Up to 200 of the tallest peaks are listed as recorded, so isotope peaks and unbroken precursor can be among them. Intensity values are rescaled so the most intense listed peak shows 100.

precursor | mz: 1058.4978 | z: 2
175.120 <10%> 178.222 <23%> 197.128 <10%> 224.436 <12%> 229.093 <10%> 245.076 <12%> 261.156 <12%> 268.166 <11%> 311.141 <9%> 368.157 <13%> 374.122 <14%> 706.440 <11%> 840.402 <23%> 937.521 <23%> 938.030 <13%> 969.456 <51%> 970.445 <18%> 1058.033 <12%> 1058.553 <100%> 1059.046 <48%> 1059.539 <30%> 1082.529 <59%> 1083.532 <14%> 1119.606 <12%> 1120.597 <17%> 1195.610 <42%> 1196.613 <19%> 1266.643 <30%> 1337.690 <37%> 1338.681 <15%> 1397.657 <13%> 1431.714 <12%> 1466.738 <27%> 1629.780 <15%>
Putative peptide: EDELYEAAIIETNC[+71.0371]IYR (0.70)
Assignments:
| m/z | ion |
|---|---|
| 175.120 | y1 |
| 245.076 | b2 |
| 374.122 | b3 |
| 840.402 | y6 |
| 969.456 | y7 |
| 1082.529 | y8 |
| 1083.532 | y8+i |
| 1195.610 | y9 |
| 1196.613 | y9+i |
| 1266.643 | y10 |
| 1337.690 | y11 |
| 1466.738 | y12 |
| 1629.780 | y13 |

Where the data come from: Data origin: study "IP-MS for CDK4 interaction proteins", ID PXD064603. Species sampled: Homo sapiens. Sample conditions: strain: HEK-293T; material: cells; genotype: Flag empty vector; treatment: anti-Flag immunoprecipitation; time: 48 h after transfection; extract: Flag M2-agarose pull-down, SDS-PAGE. The proteins were cleaved with trypsin. MS/MS on Orbitrap Fusion Lumos, fragmentation by HCD.